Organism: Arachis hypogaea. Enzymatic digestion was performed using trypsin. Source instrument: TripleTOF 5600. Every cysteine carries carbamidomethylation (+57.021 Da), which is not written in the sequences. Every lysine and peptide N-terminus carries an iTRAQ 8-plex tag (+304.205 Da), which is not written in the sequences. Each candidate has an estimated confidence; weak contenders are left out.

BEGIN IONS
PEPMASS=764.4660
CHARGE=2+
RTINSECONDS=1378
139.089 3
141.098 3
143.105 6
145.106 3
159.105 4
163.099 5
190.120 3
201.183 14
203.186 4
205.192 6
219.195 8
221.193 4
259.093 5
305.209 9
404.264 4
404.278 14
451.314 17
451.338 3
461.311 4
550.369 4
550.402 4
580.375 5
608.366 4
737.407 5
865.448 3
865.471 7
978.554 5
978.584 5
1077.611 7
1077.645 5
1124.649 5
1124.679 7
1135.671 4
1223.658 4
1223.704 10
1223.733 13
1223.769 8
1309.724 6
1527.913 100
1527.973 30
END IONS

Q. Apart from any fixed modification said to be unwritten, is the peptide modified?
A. Modifications to report: none.

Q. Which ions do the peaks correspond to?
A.
precursor+: 1527.913
y1+: 451.314
b1+: 404.278
intact tag: 305.209
b5+: 865.471
b7+: 1077.611
b4+: 737.407
y7+: 1124.649
a3+: 580.375
b6+: 978.554
b3+: 608.366

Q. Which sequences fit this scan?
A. {"VGFEQLVK": "99%"}